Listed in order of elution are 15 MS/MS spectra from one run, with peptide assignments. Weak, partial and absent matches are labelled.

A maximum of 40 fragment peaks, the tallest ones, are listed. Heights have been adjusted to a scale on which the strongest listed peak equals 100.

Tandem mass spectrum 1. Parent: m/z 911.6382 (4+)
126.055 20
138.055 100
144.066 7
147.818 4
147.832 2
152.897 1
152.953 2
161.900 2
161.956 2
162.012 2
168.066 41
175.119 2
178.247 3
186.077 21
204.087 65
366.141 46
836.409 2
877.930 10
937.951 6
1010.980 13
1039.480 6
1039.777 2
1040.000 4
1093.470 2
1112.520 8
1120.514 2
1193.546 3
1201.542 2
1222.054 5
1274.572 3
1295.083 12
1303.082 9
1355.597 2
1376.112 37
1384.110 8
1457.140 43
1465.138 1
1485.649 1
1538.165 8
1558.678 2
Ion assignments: none made
Candidate peptides: no reliable match
Measured neutral mass: 3642.524 Da

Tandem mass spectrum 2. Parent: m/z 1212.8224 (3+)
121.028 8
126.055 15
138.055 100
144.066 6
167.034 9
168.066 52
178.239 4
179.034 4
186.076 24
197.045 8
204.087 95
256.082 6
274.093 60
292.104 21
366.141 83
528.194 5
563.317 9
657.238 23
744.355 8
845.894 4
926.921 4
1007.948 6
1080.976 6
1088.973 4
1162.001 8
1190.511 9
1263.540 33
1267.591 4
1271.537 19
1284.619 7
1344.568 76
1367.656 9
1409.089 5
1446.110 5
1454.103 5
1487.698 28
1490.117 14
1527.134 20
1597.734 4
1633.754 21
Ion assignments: none made
Candidate peptides: unassigned
Measured neutral mass: 3635.445 Da

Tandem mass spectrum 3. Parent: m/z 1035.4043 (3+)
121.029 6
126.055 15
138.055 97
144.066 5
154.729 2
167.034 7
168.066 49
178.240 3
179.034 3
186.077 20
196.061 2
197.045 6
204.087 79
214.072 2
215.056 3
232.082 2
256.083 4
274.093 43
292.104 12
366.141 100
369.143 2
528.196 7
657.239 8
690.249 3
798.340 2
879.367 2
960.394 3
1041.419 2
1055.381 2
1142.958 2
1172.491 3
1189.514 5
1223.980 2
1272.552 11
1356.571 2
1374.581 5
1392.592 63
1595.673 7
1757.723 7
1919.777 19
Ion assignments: none made
Candidate peptides: unknown
Measured neutral mass: 3103.191 Da

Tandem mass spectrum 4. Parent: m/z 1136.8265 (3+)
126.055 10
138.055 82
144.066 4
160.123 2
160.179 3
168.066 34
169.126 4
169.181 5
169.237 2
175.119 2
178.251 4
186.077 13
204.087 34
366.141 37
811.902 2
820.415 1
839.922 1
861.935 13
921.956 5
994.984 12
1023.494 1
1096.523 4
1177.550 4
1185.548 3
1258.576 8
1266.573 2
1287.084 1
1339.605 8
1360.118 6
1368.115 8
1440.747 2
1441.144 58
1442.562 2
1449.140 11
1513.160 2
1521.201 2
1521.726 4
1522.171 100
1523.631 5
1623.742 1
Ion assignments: none made
Candidate peptides: no reliable match
Measured neutral mass: 3407.458 Da

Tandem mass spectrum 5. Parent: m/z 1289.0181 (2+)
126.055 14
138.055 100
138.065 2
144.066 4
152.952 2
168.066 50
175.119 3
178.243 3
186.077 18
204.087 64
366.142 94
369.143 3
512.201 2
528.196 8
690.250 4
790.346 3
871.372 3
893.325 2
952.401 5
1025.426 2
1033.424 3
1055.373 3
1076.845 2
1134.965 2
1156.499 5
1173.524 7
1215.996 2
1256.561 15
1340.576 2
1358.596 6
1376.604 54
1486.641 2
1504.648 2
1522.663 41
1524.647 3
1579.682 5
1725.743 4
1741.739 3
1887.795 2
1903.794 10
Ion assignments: none made
Candidate peptides: no reliable match
Measured neutral mass: 2576.022 Da

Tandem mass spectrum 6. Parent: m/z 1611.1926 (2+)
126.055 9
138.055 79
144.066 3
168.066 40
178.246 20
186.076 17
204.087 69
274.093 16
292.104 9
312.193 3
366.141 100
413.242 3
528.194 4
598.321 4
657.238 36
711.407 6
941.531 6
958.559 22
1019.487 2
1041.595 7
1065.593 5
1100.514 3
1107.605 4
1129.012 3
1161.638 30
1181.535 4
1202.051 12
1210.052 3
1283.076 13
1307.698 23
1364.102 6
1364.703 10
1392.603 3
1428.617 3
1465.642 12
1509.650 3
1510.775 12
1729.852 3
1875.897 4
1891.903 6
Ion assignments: b3 (312.193), b4 (413.242), b6 (598.321), b7 (711.407), HexNAc fragment (138.055), HexNAc fragment (144.066), HexNAc-2H2O (168.066), HexNAc-H2O (186.076), HexNAc (204.087), NeuAc-H2O (274.093), NeuAc (292.104), HexHexNAc (366.141), Hex2HexNAc (528.194), HexHexNAcNeuAc (657.238), Y0 (958.559), Y1 (1161.638), Y1+Fuc (1307.698), Y2 (1364.703), Y2+Fuc (1510.775)
Candidate peptides:
1. TPLTAN[Glycan:HexNAc5Hex5Fuc1NeuAc1]ITK (90%)
Calculated monoisotopic mass: 3220.3638 Da
Share of listed intensity explained: 79%
Measured neutral mass: 3220.371 Da
Residues the ladder does not order: T1-L3, A5-N6, T8-K9

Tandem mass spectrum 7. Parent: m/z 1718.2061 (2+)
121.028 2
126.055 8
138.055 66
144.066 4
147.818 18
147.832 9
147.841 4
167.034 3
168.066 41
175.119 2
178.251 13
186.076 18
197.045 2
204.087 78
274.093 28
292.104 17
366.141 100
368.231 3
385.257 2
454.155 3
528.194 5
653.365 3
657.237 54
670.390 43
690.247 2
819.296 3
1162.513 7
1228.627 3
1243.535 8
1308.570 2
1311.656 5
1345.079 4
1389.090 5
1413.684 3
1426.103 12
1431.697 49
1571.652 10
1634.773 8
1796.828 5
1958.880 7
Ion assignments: y1 (175.119), y3 (385.257), y6 (670.390), y3-NH3 (368.231), y6-NH3 (653.365), HexNAc fragment (138.055), HexNAc fragment (144.066), HexNAc-2H2O (168.066), HexNAc-H2O (186.076), HexNAc (204.087), NeuAc-H2O (274.093), NeuAc (292.104), HexHexNAc (366.141), Hex2HexNAc (528.194), HexHexNAcNeuAc (657.237), Y0 (1228.627), Y1 (1431.697), Y2 (1634.773), Y3 (1796.828), Y4 (1958.880)
Candidate peptides:
1. EN[Glycan:HexNAc4Hex5NeuAc2]ISDPTSPLR as its M+2 isotope (90%)
Calculated monoisotopic mass: 3432.3820 Da
Share of listed intensity explained: 81%
Measured neutral mass: 3434.398 Da (M+2 peak)
Residues the ladder does not order: E1-D5, P6-S8, P9-L10

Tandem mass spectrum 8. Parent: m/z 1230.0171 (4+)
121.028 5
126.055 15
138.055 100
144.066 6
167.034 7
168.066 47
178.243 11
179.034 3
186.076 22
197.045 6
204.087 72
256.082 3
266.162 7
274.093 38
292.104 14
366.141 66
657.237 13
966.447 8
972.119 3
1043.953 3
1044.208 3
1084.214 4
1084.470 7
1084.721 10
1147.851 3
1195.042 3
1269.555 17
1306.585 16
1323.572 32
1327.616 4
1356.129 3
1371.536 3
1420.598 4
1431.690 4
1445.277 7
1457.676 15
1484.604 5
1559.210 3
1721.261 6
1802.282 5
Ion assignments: none made
Candidate peptides: none found
Measured neutral mass: 4916.039 Da

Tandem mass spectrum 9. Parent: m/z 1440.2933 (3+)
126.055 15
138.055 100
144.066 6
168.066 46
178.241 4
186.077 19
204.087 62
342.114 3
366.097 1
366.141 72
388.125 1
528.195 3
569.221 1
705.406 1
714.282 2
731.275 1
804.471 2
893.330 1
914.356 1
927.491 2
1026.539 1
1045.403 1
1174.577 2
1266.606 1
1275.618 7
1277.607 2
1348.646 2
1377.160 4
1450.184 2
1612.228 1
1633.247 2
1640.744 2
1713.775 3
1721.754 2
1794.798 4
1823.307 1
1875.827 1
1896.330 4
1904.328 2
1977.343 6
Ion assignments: y2 (342.114), y6 (714.282), y8 (914.356), y9 (1045.403), b7 (705.406), b8 (804.471), HexNAc fragment (138.055), HexNAc fragment (144.066), HexNAc-2H2O (168.066), HexNAc-H2O (186.077), HexNAc (204.087), HexHexNAc (366.141), Hex2HexNAc (528.195), Y1++ (1275.618), Y1+Fuc++ (1348.646), Y2++ (1377.160), Y2+Fuc++ (1450.184)
Candidate peptides:
1. LAGKPTHVN[Glycan:HexNAc5Hex5Fuc1]VSVVMAEVDGTC[Carbamidomethyl]Y (90%)
Calculated monoisotopic mass: 4317.8537 Da
Share of listed intensity explained: 84%
Measured neutral mass: 4317.858 Da
Residues the ladder does not order: L1-H7, N9-V13, A15-E16, V17-T20, C21-Y22

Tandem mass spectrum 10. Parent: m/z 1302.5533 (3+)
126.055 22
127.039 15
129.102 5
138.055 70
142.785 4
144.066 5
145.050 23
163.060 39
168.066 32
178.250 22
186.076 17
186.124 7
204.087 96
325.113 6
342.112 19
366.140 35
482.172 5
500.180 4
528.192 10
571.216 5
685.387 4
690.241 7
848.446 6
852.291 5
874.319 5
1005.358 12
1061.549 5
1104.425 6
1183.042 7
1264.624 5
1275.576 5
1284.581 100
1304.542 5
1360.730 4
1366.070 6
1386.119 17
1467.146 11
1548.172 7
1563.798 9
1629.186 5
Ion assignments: y2 (342.112), y4 (500.180), y5 (571.216), y8 (874.319), y9 (1005.358), y10 (1104.425), y12 (1304.542), b7 (685.387), b8 (848.446), b10 (1061.549), b13 (1360.730), y4-H2O (482.172), HexNAc fragment (138.055), HexNAc fragment (144.066), HexNAc-2H2O (168.066), HexNAc-H2O (186.076), HexNAc (204.087), HexHexNAc (366.140), Hex2HexNAc (528.192), Y0++ (1183.042), Y1++ (1284.581), Y2++ (1386.119), Y3++ (1467.146), Y4++ (1548.172), Y5++ (1629.186), internal-GK (186.124)
Candidate peptides:
1. STGKPTLYNVSLVMSDTAGTC[Carbamidomethyl]Y plus an N-glycan near 1541 Da; its composition is open (90%)
Measured neutral mass: 3904.638 Da

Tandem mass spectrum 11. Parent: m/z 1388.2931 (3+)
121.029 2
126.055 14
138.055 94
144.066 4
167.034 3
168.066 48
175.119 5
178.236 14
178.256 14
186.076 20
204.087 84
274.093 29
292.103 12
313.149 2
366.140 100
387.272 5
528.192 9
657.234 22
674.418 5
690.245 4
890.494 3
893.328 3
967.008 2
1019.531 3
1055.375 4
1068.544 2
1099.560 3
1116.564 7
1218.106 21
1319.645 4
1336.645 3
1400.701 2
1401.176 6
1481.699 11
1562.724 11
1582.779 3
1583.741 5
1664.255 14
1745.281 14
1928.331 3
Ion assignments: y1 (175.119), y3 (387.272), y6 (674.418), y8 (890.494), y9 (1019.531), y17++ (967.008), y10-NH3 (1116.564), HexNAc fragment (138.055), HexNAc fragment (144.066), HexNAc-2H2O (168.066), HexNAc-H2O (186.076), HexNAc (204.087), HexHexNAc (366.140), Hex2HexNAc (528.192), Y1++ (1218.106), Y2++ (1319.645), Y3++ (1400.701), Y4++ (1481.699), Y5++ (1562.724), internal-PTN (313.149)
Candidate peptides:
1. LDAPTNLQFVNETDSTVLVR with an N-glycan of about 1931 Da, composition not settled (90%)
Measured neutral mass: 4161.857 Da

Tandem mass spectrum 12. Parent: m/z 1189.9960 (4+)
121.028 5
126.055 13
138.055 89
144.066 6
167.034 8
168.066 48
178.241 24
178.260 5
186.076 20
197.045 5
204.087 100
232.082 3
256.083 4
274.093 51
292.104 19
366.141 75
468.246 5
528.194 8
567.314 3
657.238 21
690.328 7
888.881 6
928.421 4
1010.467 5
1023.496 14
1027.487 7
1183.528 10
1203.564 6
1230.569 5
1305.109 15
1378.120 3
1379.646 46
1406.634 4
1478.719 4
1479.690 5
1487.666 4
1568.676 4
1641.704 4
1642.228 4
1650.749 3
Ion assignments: y9 (1023.496), y10 (1183.528), y12 (1379.646), y12++ (690.328), y13 (1478.719), b8 (928.421), b9 (1027.487), b9-NH3 (1010.467), HexNAc fragment (138.055), HexNAc fragment (144.066), HexNAc-2H2O (168.066), HexNAc-H2O (186.076), HexNAc (204.087), NeuAc-H2O (274.093), NeuAc (292.104), HexHexNAc (366.141), Hex2HexNAc (528.194), HexHexNAcNeuAc (657.238), Y0++ (1203.564), Y1++ (1305.109), Y2+Fuc++ (1479.690), Y3++ (1487.666), internal-PQLE (468.246), internal-PQLEV (567.314)
Candidate peptides:
1. N[Glycan:HexNAc4Hex5Fuc1NeuAc2]VSC[Carbamidomethyl]PQLEVPVC[Carbamidomethyl]PSGFQLSC[Carbamidomethyl]K (90%)
Calculated monoisotopic mass: 4755.9481 Da
Share of listed intensity explained: 85%
Measured neutral mass: 4755.955 Da
Residues the ladder does not order: N1-E8, P10-V11, P13-K21

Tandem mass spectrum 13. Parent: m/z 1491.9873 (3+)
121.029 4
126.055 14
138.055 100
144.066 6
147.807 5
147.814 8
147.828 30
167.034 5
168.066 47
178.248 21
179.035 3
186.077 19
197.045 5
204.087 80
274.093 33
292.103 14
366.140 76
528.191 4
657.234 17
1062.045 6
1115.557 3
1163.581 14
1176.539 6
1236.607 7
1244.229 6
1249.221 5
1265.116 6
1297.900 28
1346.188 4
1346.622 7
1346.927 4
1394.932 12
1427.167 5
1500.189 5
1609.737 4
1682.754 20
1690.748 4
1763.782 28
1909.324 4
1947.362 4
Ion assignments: none made
Candidate peptides: no peptide assigned
Measured neutral mass: 4472.940 Da

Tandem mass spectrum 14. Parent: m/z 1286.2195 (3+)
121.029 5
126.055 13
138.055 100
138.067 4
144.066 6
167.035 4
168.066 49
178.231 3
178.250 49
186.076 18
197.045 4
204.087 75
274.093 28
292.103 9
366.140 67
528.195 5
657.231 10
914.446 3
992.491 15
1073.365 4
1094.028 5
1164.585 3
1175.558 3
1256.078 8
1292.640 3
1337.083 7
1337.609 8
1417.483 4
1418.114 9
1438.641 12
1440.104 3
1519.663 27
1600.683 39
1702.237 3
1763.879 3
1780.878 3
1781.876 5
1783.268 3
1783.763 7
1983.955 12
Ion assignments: b8 (914.446), b10 (1164.585), b11 (1292.640), HexNAc fragment (138.055), HexNAc fragment (144.066), HexNAc-2H2O (168.066), HexNAc-H2O (186.076), HexNAc (204.087), NeuAc-H2O (274.093), NeuAc (292.103), HexHexNAc (366.140), Hex2HexNAc (528.195), HexHexNAcNeuAc (657.231), Y1++ (992.491), Y2++ (1094.028), Y4++ (1256.078), Y0 (1780.878), Y1 (1983.955), Y0 M+1 (1781.876)
Candidate peptides:
1. DLQSLEDILHQVEN[Glycan:HexNAc4Hex6NeuAc1]K (90%)
Calculated monoisotopic mass: 3855.6301 Da
Share of listed intensity explained: 66%
Measured neutral mass: 3855.637 Da
Residues the ladder does not order: D1-I8, L9-H10, V12-K15

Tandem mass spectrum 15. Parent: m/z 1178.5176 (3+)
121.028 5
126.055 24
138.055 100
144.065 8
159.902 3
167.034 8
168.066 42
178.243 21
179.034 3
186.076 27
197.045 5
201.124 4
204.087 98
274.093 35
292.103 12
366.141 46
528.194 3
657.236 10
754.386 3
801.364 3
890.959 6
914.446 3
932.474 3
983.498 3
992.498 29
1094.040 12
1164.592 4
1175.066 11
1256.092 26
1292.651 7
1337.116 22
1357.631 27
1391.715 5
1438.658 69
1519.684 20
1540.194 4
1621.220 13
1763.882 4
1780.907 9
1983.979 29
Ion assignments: y6 (754.386), b7 (801.364), b8 (914.446), b10 (1164.592), b11 (1292.651), b12 (1391.715), a2 (201.124), HexNAc fragment (138.055), HexNAc fragment (144.065), HexNAc-2H2O (168.066), HexNAc-H2O (186.076), HexNAc (204.087), NeuAc-H2O (274.093), NeuAc (292.103), HexHexNAc (366.141), Hex2HexNAc (528.194), HexHexNAcNeuAc (657.236), Y0++ (890.959), Y1++ (992.498), Y2++ (1094.040), Y3++ (1175.066), Y4++ (1256.092), Y5++ (1337.116), Y0 (1780.907), Y1 (1983.979)
Candidate peptides:
1. DLQSLEDILHQVEN[Glycan:HexNAc4Hex4NeuAc1]K as its M+1 isotope (90%)
Calculated monoisotopic mass: 3531.5245 Da
Share of listed intensity explained: 72%
Measured neutral mass: 3532.531 Da (M+1 peak)
Residues the ladder does not order: D1-D7, E13-K15

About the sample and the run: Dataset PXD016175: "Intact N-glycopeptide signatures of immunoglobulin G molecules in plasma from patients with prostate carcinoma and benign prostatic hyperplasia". Source organism: Homo sapiens. Sample details: material: blood plasma, purified IgG; clinical group: benign prostatic hyperplasia; extract: HILIC N-glycopeptide enrichment. Digested with trypsin. The instrument was Orbitrap Fusion Lumos, and the fragmentation method was HCD.